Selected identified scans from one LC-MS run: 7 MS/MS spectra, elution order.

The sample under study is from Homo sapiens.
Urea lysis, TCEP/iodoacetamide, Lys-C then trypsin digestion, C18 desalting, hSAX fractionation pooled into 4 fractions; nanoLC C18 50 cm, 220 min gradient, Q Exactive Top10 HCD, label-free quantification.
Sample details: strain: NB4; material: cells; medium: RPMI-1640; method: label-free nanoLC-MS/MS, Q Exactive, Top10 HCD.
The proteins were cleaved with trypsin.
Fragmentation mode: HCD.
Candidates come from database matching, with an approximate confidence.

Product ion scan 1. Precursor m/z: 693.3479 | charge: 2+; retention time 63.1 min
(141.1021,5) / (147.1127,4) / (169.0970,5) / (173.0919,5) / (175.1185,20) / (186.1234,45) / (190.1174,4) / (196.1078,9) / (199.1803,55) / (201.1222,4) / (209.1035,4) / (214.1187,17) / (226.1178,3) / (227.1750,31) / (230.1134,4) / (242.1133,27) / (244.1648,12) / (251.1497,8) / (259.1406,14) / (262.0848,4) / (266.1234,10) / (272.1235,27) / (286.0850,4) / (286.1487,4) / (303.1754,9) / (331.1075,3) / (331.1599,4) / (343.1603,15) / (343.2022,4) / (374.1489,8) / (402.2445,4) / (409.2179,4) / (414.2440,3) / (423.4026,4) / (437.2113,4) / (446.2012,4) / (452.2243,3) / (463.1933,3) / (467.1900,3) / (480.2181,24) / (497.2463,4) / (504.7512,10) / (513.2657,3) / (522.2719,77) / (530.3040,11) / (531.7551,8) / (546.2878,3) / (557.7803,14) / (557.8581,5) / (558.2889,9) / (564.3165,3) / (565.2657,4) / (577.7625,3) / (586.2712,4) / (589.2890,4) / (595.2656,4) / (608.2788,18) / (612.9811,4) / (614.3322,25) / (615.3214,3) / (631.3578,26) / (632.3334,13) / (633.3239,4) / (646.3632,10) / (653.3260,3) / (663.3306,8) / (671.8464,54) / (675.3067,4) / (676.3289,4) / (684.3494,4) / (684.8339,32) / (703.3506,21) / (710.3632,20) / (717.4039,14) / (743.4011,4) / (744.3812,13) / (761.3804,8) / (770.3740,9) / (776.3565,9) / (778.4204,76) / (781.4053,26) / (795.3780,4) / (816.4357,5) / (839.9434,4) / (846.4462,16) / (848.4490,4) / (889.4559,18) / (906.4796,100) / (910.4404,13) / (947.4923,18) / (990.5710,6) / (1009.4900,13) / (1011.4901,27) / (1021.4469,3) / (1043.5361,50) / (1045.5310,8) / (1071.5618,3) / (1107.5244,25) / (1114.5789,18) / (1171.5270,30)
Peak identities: 175.1185 -> y1, 209.1035 -> internal AH, 230.1134 -> internal TQ, 266.1234 -> internal HQ, 272.1235 -> b2, 286.1487 -> y2-NH3, 303.1754 -> y2, 343.1603 -> b3, 402.2445 -> y3, 452.2243 -> a4, 480.2181 -> b4, 513.2657 -> y8-H2O(2+), 522.2719 -> y8(2+), 530.3040 -> y4, 608.2788 -> b5, 614.3322 -> y10(2+), 631.3578 -> y5, 684.3494 -> precursor-H2O(2+), 684.8339 -> precursor-NH3(2+), 778.4204 -> y6, 889.4559 -> y7-NH3, 906.4796 -> y7, 1043.5361 -> y8, 1114.5789 -> y9
Suggested sequence: [Carbamyl]-DLAHQFTQVQR (confidence 99%)
Monoisotopic mass: 1384.6848 Da | Precursor error: -2.5 ppm | Protein match: ADP-ribosyl cyclase/cyclic ADP-ribose hydrolase 1 (CD38, P28907) | Residues: 130-140

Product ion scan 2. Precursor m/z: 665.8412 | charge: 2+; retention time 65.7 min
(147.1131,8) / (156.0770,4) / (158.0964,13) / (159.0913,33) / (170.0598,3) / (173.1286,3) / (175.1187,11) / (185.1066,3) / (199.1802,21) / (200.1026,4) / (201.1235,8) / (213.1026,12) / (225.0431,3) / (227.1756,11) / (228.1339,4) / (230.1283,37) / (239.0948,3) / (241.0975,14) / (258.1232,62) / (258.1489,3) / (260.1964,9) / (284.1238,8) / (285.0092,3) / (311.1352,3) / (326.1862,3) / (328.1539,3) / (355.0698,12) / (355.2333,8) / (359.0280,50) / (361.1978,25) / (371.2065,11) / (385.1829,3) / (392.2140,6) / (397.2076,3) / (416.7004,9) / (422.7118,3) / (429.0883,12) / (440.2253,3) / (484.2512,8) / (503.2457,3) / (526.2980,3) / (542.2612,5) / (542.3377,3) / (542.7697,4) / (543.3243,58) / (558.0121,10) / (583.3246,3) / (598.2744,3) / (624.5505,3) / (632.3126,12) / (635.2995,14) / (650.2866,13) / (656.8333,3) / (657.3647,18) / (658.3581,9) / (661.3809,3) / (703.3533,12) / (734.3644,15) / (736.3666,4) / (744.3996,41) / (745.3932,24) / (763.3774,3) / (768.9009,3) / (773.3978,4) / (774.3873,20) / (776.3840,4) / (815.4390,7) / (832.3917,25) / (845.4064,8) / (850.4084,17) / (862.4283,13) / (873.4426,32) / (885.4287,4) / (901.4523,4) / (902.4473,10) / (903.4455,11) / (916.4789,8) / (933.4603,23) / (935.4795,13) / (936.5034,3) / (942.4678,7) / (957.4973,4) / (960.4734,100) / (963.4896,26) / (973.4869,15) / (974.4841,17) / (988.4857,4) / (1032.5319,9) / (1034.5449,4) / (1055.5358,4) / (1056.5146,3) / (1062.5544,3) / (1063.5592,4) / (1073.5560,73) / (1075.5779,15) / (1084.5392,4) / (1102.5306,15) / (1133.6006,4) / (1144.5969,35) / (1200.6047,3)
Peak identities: 159.0913 -> imm W, 173.1286 -> internal LS-CO, 175.1187 -> y1, 201.1235 -> internal LS, 230.1283 -> a2, 258.1232 -> b2, 371.2065 -> b3, 440.2253 -> b4-H2O, 526.2980 -> y5-NH3, 543.3243 -> y5, 656.8333 -> precursor-H2O(2+), 657.3647 -> y6, 744.3996 -> y7, 873.4426 -> y8, 942.4678 -> y9-H2O, 960.4734 -> y9, 1073.5560 -> y10, 1144.5969 -> y11
Suggested sequence: WALSQ[Deamidated]SNPSALR (confidence 98%)
Monoisotopic mass: 1329.6677 Da | Precursor error: +0.1 ppm | Protein match: Transitional endoplasmic reticulum ATPase (VCP, P55072) | Residues: 454-465

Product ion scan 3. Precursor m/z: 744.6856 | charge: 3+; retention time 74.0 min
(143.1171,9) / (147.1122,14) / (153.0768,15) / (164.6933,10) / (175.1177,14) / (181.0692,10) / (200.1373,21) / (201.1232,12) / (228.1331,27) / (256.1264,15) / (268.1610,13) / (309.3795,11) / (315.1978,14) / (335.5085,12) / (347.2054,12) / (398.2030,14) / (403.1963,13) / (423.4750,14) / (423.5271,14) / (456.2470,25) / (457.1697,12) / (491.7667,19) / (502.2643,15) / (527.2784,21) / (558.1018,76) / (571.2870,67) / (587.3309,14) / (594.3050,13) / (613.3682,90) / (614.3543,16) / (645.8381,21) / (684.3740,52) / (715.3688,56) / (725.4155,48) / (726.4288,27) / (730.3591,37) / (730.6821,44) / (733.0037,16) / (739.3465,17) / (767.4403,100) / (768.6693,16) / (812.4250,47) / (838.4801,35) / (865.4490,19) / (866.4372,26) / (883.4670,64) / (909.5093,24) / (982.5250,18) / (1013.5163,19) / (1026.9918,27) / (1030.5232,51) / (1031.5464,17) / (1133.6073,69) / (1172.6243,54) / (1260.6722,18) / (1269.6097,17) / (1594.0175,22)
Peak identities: 153.0768 -> a1, 175.1177 -> y1, 181.0692 -> b1, 347.2054 -> y3, 398.2030 -> y7-NH3(2+), 571.2870 -> y5, 684.3740 -> y6, 812.4250 -> y7, 865.4490 -> y8-H2O, 866.4372 -> y8-NH3, 883.4670 -> y8, 1013.5163 -> y9-NH3, 1030.5232 -> y9
Suggested sequence: [Carbamyl]-HSTSAVDLSTC[Carbamidomethyl]FAQISHTAR (confidence 90%)
Monoisotopic mass: 2231.0389 Da | Precursor error: -1.8 ppm | Protein match: Protein unc-13 homolog D (UNC13D, Q70J99) | Residues: 626-645

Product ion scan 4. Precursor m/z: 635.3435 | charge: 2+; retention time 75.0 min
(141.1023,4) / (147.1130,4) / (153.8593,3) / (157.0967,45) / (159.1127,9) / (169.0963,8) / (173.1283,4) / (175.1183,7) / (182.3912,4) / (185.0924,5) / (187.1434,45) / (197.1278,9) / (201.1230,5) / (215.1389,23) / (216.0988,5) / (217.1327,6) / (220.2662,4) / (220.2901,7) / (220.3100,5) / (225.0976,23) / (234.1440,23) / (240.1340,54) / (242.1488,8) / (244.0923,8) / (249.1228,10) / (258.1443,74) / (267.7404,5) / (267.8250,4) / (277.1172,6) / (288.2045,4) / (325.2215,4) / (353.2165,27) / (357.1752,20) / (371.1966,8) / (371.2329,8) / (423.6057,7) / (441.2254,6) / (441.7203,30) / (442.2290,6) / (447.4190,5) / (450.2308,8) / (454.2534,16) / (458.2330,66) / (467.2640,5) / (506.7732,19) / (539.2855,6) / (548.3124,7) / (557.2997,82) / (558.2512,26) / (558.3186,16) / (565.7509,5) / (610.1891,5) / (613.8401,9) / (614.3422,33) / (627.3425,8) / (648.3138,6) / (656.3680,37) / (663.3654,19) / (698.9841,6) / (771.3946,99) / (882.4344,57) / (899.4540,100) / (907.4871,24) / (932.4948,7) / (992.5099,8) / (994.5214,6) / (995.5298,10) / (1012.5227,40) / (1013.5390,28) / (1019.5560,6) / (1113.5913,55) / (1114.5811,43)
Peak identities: 147.1130 -> y1, 157.0967 -> b1, 187.1434 -> internal TL-CO, 197.1278 -> internal TL-H2O, 215.1389 -> internal TL, 216.0988 -> internal QD-CO, 225.0976 -> internal SH, 234.1440 -> y2, 240.1340 -> b2-H2O, 242.1488 -> internal LQ, 244.0923 -> internal QD, 258.1443 -> b2, 353.2165 -> b3-H2O, 357.1752 -> internal LQD, 371.1966 -> y3, 371.2329 -> b3, 441.2254 -> y8-H2O(2+), 441.7203 -> y8-NH3(2+), 442.2290 -> internal QDVV, 450.2308 -> y8(2+), 458.2330 -> y4, 506.7732 -> y9(2+), 539.2855 -> y5-H2O, 557.2997 -> y5, 656.3680 -> y6, 771.3946 -> y7, 882.4344 -> y8-NH3, 899.4540 -> y8, 994.5214 -> y9-H2O, 1012.5227 -> y9, 1113.5913 -> y10
Suggested sequence: [Carbamyl]-ITLQDVVSHSK (confidence 99%)
Monoisotopic mass: 1268.6725 Da | Precursor error: -0.0 ppm | Protein match: Ras GTPase-activating-like protein IQGAP1 (IQGAP1, P46940) | Residues: 925-935

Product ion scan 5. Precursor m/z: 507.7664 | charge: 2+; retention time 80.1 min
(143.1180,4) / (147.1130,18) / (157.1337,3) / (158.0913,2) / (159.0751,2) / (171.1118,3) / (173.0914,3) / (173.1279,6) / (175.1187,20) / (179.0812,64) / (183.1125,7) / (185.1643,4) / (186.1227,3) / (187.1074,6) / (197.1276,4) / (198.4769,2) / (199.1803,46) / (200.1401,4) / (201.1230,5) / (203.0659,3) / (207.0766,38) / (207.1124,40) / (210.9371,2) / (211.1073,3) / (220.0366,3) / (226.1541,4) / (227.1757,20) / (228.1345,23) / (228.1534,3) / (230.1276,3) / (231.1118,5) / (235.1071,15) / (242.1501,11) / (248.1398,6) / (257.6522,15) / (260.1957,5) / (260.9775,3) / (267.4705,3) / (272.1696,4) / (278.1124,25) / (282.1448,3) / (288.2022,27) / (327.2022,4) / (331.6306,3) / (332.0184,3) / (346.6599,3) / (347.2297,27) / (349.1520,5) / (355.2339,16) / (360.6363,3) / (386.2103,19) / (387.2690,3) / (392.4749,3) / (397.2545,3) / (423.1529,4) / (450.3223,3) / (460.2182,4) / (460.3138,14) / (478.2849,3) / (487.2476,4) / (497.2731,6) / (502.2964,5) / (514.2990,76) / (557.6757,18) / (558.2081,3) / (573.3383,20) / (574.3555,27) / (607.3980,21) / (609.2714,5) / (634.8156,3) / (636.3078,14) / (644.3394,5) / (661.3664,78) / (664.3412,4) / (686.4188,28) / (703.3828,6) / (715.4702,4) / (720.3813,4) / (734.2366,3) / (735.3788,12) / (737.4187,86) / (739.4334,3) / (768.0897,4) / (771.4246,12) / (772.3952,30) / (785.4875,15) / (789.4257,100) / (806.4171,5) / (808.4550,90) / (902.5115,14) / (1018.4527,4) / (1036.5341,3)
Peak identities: 147.1130 -> y1, 179.0812 -> a1, 207.0766 -> b1, 260.1957 -> y2, 278.1124 -> b2, 347.2297 -> y3, 349.1520 -> internal AYN, 460.3138 -> y4, 574.3555 -> y5, 737.4187 -> y6, 808.4550 -> y7
Suggested sequence: [Carbamyl]-YAYNISLK (confidence 99%)
Monoisotopic mass: 1013.5182 Da | Precursor error: +0.0 ppm | Protein match: Translation initiation factor eIF2B subunit epsilon (EIF2B5, Q13144) | Residues: 583-590

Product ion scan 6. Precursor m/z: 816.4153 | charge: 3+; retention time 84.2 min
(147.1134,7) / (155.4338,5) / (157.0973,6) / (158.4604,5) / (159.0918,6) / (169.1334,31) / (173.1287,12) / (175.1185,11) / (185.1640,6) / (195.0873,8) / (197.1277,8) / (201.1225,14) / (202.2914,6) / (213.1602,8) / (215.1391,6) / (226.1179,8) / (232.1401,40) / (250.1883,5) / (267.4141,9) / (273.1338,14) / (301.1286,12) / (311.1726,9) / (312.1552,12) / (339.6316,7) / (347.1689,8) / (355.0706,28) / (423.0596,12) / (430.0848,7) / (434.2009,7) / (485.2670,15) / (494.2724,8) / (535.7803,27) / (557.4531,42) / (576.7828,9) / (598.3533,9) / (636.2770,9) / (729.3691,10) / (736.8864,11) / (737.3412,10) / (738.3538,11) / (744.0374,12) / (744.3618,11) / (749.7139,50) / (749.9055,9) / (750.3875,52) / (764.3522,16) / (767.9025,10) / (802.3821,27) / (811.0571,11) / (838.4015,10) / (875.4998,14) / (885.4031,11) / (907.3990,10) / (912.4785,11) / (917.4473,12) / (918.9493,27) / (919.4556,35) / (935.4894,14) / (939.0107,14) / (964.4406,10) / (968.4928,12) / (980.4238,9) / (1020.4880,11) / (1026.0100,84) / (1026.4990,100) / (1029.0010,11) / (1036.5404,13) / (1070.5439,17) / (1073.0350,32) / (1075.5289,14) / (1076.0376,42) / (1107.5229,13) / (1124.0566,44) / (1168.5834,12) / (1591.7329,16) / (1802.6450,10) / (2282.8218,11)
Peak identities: 173.1287 -> a2, 175.1185 -> y1, 201.1225 -> b2, 232.1401 -> y2, 312.1552 -> internal PVD, 347.1689 -> y3, 749.7139 -> y20(3+), 918.9493 -> y16(2+), 919.4556 -> y16(2+)+i, 935.4894 -> y8, 968.4928 -> y17(2+), 1026.0100 -> y18(2+), 1075.5289 -> y19(2+), 1124.0566 -> y20(2+)
Suggested sequence: ISPVDVNSRPSSC[Carbamidomethyl]LTNFLLN[Deamidated]GR (confidence 90%)
Monoisotopic mass: 2446.2275 Da | Precursor error: -1.4 ppm | Protein match: Integrator complex subunit 13 (INTS13, Q9NVM9) | Residues: 337-358

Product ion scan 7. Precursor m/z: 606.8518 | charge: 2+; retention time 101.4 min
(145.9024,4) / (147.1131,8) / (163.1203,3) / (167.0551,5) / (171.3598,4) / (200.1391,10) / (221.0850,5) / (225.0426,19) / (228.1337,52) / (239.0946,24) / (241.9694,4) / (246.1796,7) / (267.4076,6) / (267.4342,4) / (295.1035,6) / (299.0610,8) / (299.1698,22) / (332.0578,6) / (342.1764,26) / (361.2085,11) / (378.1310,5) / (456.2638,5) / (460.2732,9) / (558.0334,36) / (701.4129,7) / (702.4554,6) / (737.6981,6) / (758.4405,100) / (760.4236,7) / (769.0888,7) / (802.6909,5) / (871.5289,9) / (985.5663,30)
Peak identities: 147.1131 -> y1, 200.1391 -> a2, 228.1337 -> b2, 246.1796 -> y2, 299.1698 -> internal IGQ, 342.1764 -> b3, 361.2085 -> y3, 460.2732 -> y4, 701.4129 -> y6, 758.4405 -> y7, 871.5289 -> y8, 985.5663 -> y9
Suggested sequence: [Carbamyl]-AINIGQLVDVK (confidence 99%)
Monoisotopic mass: 1211.6874 Da | Precursor error: +1.4 ppm | Protein match: Protein RRP5 homolog (PDCD11, Q14690) | Residues: 632-642